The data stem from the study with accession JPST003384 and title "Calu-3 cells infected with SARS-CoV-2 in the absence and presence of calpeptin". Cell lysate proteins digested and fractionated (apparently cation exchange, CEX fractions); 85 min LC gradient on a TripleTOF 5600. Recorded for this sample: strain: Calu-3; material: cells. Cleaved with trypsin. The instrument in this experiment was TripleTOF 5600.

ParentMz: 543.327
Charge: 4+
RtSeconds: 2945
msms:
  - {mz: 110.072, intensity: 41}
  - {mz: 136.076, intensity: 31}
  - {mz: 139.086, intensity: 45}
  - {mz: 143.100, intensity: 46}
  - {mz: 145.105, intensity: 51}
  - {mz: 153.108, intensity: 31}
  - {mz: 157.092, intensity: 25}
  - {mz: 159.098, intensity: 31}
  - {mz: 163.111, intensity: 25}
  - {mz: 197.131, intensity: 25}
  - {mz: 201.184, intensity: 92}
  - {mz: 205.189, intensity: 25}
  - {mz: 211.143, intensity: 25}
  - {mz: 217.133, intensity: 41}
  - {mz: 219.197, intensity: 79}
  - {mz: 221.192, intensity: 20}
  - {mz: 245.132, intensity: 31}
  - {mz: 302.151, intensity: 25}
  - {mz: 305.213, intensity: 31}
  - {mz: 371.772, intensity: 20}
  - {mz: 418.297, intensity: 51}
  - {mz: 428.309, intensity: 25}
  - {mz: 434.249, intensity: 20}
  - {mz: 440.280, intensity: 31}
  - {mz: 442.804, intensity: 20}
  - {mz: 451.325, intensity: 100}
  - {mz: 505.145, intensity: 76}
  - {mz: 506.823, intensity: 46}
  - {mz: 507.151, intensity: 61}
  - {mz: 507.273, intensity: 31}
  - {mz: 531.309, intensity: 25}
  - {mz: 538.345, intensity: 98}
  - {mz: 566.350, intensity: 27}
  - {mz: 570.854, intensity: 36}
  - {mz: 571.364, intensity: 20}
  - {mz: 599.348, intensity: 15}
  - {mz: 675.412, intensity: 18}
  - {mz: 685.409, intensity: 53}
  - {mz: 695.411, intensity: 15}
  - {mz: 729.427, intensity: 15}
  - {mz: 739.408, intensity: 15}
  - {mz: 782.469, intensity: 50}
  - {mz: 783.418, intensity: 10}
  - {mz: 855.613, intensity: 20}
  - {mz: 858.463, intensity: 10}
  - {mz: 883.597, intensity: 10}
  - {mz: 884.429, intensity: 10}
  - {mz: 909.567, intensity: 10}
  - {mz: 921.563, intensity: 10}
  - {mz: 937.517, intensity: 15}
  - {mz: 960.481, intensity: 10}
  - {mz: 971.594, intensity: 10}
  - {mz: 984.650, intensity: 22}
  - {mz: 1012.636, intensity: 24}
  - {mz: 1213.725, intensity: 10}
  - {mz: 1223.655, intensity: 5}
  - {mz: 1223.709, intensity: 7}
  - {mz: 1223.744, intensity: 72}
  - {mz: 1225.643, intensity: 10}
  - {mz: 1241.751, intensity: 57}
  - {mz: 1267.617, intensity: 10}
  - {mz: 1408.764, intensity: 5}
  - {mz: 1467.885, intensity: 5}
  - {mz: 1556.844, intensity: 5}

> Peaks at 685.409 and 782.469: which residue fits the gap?
That is a gap of 97.060, so it matches proline (P) (residue mass 97.053).

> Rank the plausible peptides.
(+304.21)-IRPVIEQTFPFSK(+304.21) (99%)

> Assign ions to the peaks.
- 305.213: intact tag
- 418.297: b(1)
- 451.325: y(1)
- 506.823: b(6) 2+
- 538.345: y(2)
- 570.854: b(7) 2+
- 685.409: y(3)
- 782.469: y(4)
- 883.597: b(5)
- 984.650: a(6)
- 1012.636: b(6)
- 1223.744: b(8)-H2O
- 1241.751: b(8)
- 1467.885: b(10)-H2O